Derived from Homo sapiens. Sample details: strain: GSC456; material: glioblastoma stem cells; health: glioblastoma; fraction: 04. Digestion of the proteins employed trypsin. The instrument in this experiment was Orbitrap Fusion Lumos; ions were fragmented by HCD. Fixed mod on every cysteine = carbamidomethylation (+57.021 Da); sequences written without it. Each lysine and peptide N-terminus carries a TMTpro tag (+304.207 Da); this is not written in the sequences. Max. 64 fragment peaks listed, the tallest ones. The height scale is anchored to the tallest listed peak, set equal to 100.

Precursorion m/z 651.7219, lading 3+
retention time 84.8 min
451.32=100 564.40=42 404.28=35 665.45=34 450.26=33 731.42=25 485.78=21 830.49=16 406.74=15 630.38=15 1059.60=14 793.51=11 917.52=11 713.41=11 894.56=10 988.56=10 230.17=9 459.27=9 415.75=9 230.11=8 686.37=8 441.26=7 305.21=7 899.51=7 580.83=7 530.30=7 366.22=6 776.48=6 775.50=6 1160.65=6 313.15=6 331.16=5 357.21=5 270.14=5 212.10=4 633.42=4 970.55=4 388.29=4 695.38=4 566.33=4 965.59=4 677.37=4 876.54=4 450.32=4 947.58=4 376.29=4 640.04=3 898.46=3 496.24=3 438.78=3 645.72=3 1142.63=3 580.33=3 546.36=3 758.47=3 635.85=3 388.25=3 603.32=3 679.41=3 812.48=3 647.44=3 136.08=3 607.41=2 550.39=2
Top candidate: VPETVSAATQTIK
ID confidence: near certain, 99%
Other possibilities: none in contention
Error: -0.0 ppm
Explained intensity: 68%
Cleavages seen: 11 of 12
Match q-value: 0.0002
Protein's organism: Homo sapiens
Order not shown by the fragments: P2-E3
Identified fragments:
y1 451.32
y2 564.40
b1 404.28
y3 665.45
b4 731.42
b5 830.49
b3 630.38
b8 1059.60
y4 793.51
b6 917.52
b4-H2O 713.41
y5 894.56
b7 988.56
int. TQ 230.11
whole tag 305.21
b6-H2O 899.51
y4-NH3 776.48
y4-H2O 775.50
b9 1160.65
int. TQT-H2O 313.15
int. TQT 331.16
int. TQ-H2O 212.10
b7-H2O 970.55
y6 965.59
y5-H2O 876.54
y6-H2O 947.58
a1 376.29
y5-H2O++ 438.78
parent-H2O+++ 645.72
b9-H2O 1142.63
y4-H2O++ 388.25
b5-H2O 812.48
y3-H2O 647.44